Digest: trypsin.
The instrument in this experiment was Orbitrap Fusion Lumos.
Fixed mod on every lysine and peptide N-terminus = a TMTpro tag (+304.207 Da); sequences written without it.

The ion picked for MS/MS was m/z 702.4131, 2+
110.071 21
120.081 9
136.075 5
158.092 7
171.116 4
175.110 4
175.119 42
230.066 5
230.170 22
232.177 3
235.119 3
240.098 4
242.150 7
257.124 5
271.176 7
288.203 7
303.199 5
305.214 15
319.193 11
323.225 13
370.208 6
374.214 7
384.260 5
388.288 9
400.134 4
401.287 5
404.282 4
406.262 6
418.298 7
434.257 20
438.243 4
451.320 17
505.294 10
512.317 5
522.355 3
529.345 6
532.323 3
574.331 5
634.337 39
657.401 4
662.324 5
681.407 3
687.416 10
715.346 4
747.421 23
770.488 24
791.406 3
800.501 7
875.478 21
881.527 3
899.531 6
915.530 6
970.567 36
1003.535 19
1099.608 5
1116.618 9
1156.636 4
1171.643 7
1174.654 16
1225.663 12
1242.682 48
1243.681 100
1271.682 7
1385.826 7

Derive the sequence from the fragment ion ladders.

Converting the precursor at m/z 702.4131 (2+) to neutral mass gives 1402.812 Da.

y series | from C-terminus | start H2O + H+ (19.018):
y1 175.119: +156.101 = R
y2 288.203: +113.084 = L/I
y3 401.287: +113.084 = L/I
y4 529.345: +128.058 = Q
y5 657.401: +128.056 = Q
y6 770.488: +113.087 = L/I
y7 899.531: +129.043 = E
y8 970.567: +71.036 = A
Delta (MH+ - last y): 433.25 = E with the terminal +304.21

From a start of one proton (1.007), the b ions read from the N-terminal end:
b1 434.257: +433.250 = E with the terminal +304.21
b2 505.294: +71.037 = A
b3 634.337: +129.043 = E
b4 747.421: +113.084 = L/I
b5 875.478: +128.057 = Q
b6 1003.535: +128.057 = Q
b7 1116.618: +113.083 = L/I
End of the b ladder to MH+ - H2O: 269.19 = a gap, perhaps L/I + R

The peptide matched here is EAELQQLLR; its mass is calculated as 1402.810 Da. Caveat: nothing in these steps tells L from I.

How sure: very high
Peak labels: 158.092 -> y1-17, 175.119 -> y1, 242.150 -> internal LQ, 257.124 -> internal QQ, 271.176 -> y2-17, 288.203 -> y2, 305.214 -> whole tag, 370.208 -> internal LQQ, 384.260 -> y3-17, 401.287 -> y3, 406.262 -> a1, 434.257 -> b1, 505.294 -> b2, 512.317 -> y4-17, 529.345 -> y4, 634.337 -> b3, 657.401 -> y5, 747.421 -> b4, 770.488 -> y6, 875.478 -> b5, 881.527 -> y7-18, 899.531 -> y7, 970.567 -> y8, 1003.535 -> b6, 1116.618 -> b7